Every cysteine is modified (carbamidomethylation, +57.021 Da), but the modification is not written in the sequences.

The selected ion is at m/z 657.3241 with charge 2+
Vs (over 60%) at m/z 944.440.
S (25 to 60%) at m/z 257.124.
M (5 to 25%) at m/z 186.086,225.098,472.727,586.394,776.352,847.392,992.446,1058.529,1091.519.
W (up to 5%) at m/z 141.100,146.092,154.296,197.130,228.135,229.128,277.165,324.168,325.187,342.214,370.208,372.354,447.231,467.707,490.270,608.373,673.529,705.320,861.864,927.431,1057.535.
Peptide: AGQLPAAEENGTR [99%]
Modified residues: none
Mass error: -2.7 ppm
Cleavages seen: 6 of 12
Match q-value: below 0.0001
Source protein: MBL fold metallo-hydrolase (B9G79_12305, A0A1Z3N9Z7)
Taxon: Bdellovibrio bacteriovorus
Order taken from the database: A1-Q3, N10-R13
Explained peaks: int. GQ (186.086) | a3 (229.128) | b3 (257.124) | a4 (342.214) | b4 (370.208) | y4 (447.231) | y9 2+ (472.727) | y6 (705.320) | y7 (776.352) | y8 (847.392) | y9-NH3 (927.431) | y9 (944.440) | y10 (1057.535) | y10 13C (1058.529)

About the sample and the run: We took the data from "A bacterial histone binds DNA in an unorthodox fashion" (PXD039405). Recorded for this sample: organism: Bdellovibrio bacteriovorus; material: cells; extract: whole cell extract; method: Q Exactive, HCD, 120 min gradient. Enzyme: trypsin. The experiment used HCD for fragmentation.